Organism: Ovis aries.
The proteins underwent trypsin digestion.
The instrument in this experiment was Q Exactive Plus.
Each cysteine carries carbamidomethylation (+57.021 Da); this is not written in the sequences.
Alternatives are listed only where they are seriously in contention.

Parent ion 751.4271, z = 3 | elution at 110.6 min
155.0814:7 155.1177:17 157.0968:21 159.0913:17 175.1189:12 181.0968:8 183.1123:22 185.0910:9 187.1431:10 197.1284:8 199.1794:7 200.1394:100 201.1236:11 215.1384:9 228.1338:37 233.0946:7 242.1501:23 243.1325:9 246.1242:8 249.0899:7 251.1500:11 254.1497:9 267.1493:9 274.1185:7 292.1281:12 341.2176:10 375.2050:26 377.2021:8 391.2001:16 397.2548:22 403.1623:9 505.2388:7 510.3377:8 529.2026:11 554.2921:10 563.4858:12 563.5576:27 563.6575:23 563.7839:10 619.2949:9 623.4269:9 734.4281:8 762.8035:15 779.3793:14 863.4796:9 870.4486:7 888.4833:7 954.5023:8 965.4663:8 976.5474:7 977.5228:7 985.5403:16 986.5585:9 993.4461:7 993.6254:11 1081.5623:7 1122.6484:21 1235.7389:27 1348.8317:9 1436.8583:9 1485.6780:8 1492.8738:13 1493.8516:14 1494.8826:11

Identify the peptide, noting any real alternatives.
NIIQYQGSILELQELLHLK
Match confidence: 99%

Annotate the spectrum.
{"397.2548": "y3", "510.3377": "y4", "623.4269": "y5", "993.6254": "y8", "1122.6484": "y9", "1235.7389": "y10", "1348.8317": "y11", "1492.8738": "y13", "228.1338": "b2", "341.2176": "b3", "200.1394": "a2"}

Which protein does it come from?
Dynein axonemal intermediate chain 7 (JEQ12_014862, A0A836AL22), residues 330 to 348; it is shared, with other genes numbering 1.

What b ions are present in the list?
b2 and b3.

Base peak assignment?
The peak at m/z 200.1394 is a2: the first 2 residues (NI), charge 1+, minus CO.